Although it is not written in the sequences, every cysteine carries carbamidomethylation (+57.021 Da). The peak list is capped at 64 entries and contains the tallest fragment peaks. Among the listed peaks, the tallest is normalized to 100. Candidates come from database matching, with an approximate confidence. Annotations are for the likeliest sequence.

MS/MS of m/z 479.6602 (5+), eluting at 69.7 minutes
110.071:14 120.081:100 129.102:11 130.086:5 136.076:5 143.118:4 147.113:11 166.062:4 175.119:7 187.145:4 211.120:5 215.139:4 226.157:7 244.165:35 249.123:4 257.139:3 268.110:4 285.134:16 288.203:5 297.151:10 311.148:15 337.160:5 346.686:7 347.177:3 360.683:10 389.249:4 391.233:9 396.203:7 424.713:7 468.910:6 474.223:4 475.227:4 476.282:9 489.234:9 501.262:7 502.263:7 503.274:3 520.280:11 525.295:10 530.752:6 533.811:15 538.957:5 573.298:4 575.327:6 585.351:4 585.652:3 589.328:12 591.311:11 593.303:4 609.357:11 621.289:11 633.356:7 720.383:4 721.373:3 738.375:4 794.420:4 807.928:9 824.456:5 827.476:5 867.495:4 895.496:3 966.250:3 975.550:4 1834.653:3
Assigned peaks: y1 at 147.113, y2 at 244.165, y3 at 391.233, y4 at 520.280, y5 at 633.356, y10 2+ at 609.357, b2 at 285.134, b5 at 621.289, b5 2+ at 311.148, b6 2+ at 360.683, b7 2+ at 396.203, b8 2+ at 424.713, b9 2+ at 489.234, b13 3+ at 468.910, b14 3+ at 501.262, b15 2+ at 807.928, b15 3+ at 538.957, y1-H2O at 129.102, y1-NH3 at 130.086, y2-H2O at 226.157, y4-H2O at 502.263, b10-H2O 2+ at 530.752, a2 at 257.139, HQA internal at 337.160, HQAH internal at 474.223, Imm-H at 110.071, Imm-F at 120.081
Best hit: FHQAHVAGETVARPLFLEFPK (99%)
Modifications: none
Theoretical neutral mass: 2393.2644 Da
Precursor error: +0.1 ppm
Share of listed intensity explained: 64%
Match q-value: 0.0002
Source protein: Lysosomal alpha-glucosidase (GAA, P10253)
Residues: 713-733
Neutral mass: 2393.265 Da
Peptide ends: one end was not made by the enzyme

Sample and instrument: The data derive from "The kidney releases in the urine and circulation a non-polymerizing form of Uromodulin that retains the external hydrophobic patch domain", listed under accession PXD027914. Species of origin: Homo sapiens. Protease: trypsin. How were the ions fragmented? By HCD.